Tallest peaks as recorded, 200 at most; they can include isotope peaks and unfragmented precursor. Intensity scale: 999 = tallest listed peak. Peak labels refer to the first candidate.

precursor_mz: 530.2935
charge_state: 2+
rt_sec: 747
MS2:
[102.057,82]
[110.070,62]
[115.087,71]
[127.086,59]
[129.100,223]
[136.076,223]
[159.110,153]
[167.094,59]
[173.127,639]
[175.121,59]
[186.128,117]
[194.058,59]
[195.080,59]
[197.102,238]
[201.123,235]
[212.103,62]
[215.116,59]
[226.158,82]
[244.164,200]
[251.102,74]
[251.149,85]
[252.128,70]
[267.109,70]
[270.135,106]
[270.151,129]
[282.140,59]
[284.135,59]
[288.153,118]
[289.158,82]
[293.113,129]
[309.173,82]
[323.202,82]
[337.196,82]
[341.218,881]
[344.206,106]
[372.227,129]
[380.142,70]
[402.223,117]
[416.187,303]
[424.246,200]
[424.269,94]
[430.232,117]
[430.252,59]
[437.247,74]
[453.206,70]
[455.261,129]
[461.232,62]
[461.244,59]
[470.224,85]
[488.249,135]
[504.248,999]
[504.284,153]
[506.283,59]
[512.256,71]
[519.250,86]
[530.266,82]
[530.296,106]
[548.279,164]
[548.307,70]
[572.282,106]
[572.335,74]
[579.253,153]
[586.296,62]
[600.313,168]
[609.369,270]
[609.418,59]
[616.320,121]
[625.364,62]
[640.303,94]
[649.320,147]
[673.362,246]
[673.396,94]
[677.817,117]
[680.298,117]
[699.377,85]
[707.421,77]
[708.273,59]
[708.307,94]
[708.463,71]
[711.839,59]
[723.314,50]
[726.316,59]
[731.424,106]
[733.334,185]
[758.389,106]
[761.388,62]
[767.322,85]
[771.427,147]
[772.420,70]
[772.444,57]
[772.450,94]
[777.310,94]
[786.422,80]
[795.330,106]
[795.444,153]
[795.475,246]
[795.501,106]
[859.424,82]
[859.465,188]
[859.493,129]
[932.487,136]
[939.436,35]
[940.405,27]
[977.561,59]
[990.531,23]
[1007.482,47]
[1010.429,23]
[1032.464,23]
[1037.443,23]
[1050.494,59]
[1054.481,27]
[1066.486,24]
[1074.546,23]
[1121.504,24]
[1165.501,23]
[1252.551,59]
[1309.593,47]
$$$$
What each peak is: 244.164: y2 +PK; 341.218: y3 +P; 488.249: y4 +M[+15.9949]; 673.362: y6 +GK; 772.444: y7 +V; 859.465: y8 +S; 430.232: y8^2; 201.123: b2 +SI; 288.153: b3 +S; 572.335: b6 +VGK; 129.100: y1-H2O; 609.369: y6-CH4SO; 173.127: a2; 530.296: parent^2
Matches:
1. SISVGKM[+15.9949]PPK (prob. 99%)
Molecular formula: C46H82N12O14S; Theoretical neutral mass: 1058.5794 Da; Share of listed intensity explained: 26%; Backbone bonds with an ion: 6 of 9; Protein: Acrosomal protein KIAA1210 (Kiaa1210, E9Q0C6); Precursor neutral mass: 1058.572 Da; Order taken from the database: S1-I2, G5-K6, P9-K10

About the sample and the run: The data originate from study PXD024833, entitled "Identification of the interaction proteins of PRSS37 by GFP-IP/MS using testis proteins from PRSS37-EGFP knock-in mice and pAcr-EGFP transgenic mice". Sample species: Mus musculus. Sample conditions: material: testis; genotype: PRSS37-EGFP knock-in heterozygous; extract: anti-GFP immunoprecipitation. Digestion: trypsin. The instrument used was TripleTOF 5600.